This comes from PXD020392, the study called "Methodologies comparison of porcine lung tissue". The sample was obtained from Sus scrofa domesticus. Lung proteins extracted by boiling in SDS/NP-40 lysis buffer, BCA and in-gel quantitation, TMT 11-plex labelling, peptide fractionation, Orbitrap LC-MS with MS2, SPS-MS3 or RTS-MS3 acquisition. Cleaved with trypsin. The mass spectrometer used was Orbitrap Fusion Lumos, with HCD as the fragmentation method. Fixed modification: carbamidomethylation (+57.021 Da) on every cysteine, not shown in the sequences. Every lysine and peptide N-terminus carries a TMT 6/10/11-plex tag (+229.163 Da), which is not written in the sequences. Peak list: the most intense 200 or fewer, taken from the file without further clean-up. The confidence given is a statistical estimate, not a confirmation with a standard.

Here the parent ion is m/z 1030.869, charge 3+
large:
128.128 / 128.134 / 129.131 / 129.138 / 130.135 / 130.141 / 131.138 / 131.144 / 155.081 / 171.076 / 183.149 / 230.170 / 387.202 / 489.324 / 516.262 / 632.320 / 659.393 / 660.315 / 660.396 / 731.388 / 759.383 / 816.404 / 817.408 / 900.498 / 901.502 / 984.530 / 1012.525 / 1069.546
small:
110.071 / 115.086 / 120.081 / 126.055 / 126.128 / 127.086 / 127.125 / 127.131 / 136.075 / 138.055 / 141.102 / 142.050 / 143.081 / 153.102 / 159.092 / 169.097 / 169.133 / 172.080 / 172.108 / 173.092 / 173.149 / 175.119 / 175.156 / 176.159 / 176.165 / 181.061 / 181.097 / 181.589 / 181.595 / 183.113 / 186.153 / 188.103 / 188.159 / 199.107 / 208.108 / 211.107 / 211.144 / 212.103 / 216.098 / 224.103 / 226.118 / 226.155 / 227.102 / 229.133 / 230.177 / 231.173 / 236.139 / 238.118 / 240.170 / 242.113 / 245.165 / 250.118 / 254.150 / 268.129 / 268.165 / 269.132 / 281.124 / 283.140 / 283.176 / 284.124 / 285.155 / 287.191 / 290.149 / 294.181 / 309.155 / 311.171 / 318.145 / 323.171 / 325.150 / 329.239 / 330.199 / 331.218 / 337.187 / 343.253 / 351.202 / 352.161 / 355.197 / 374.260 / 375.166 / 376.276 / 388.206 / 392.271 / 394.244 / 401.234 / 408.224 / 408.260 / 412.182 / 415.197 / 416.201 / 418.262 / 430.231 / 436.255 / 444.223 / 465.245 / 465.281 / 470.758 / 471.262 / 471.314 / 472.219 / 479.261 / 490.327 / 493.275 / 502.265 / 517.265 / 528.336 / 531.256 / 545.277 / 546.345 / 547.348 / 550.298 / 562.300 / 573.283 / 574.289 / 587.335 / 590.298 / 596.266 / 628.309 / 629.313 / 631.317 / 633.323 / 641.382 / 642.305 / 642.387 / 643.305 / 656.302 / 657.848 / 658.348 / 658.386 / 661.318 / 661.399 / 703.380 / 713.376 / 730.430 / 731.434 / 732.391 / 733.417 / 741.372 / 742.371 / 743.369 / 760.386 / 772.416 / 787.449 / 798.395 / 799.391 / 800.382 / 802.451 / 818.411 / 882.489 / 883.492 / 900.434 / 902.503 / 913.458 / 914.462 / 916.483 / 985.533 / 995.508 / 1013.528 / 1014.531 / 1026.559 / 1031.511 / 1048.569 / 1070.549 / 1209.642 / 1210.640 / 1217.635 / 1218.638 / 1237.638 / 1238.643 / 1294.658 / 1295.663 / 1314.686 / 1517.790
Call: GNDGSVGPVGPAGPIGSAGPP(ox)GFP(ox)GAP(ox)GP(ox)K [70%]
Matched peaks: 659.393 is y4; 230.170 is tag ion; 816.404 is b7; 516.262 is b3; 900.498 is y7; 130.141 is tag reporter; 660.315 is b5; 660.396 is y4 iso1; 131.144 is tag reporter; 129.131 is tag reporter; 759.383 is b6; 489.324 is y2; 130.135 is tag reporter; 171.076 is P(ox)G internal; 129.138 is tag reporter; 817.408 is b7 iso1; 632.320 is a5; 984.530 is a9; 731.388 is a6; 128.128 is tag reporter; 128.134 is tag reporter; 1012.525 is b9; 1069.546 is b10; 901.502 is y7 iso1; 183.149 is PI-CO internal; 131.138 is tag reporter; 155.081 is GP internal; 127.086 is GP-CO internal; 127.131 is tag reporter; 1070.549 is b10 iso1; 641.382 is y4-H2O; 661.318 is b5 iso1; 1013.528 is b9 iso1; 127.125 is tag reporter; 573.283 is b4; 985.533 is a9 iso1; 126.128 is tag reporter; 546.345 is y3; 268.129 is GPP(ox) internal; 760.386 is b6 iso1; 642.305 is b5-H2O; 226.118 is GPA internal; 242.113 is P(ox)GA internal; 913.458 is b8; 730.430 is y5; 143.081 is P(ox)G-CO internal; 517.265 is b3 iso1; 633.323 is a5 iso1; 732.391 is a6 iso1; 268.165 is GPI internal; 661.399 is y4 iso2; 287.191 is b1; 318.145 is P(ox)GF internal; 1217.635 is y10; 376.276 is y1; 415.197 is PP(ox)GF internal; 1209.642 is a12; 657.848 is y11++; 741.372 is b6-H2O; 798.395 is b7-H2O; 330.199 is y4++; 401.234 is b2; 283.140 is GPAG internal; 231.173 is tag ion iso1; 914.462 is b8 iso1; 742.371 is b6-H2O iso1; 787.449 is y6; 479.261 is PVGPAG internal; 547.348 is y3 iso1; 642.387 is y4-H2O iso1; 1210.640 is a12 iso1; 1238.643 is b12 iso1; 1218.638 is y10 iso1; 120.081 is immonium F; 490.327 is y2 iso1; 141.102 is PA-CO internal; 1294.658 is b13; 254.150 is VGP internal; 325.150 is GPP(ox)G internal; 351.202 is PVGP internal; 169.097 is PA internal; 211.144 is PI internal; 1295.663 is b13 iso1; 493.275 is PAGPIG internal; 211.107 is PP(ox) internal; 731.434 is y5 iso1; 658.348 is y11++ iso1; 995.508 is b9-NH3; 799.391 is b7-H2O iso1; 355.197 is PIGS internal; 172.080 is P(ox)G internal iso1; 818.411 is b7 iso2; 528.336 is y3-H2O; 1237.638 is b12; 412.182 is P(ox)GAP(ox)G internal; 436.255 is PAGPI internal; 269.132 is GPP(ox) internal iso1; 902.503 is y7 iso2; 643.305 is b5-H2O iso1; 216.098 is GSA internal; 183.113 is PP(ox)-CO internal; 311.171 is GPVG internal; 574.289 is b4 iso1; 284.124 is P(ox)GP(ox) internal; 743.369 is b6-H2O iso2; 323.171 is PAGP internal; 416.201 is PP(ox)GF internal iso1; 1014.531 is b9 iso2; 471.314 is y2-H2O; 1314.686 is y11; 245.165 is y2++; 375.166 is GFP(ox)G internal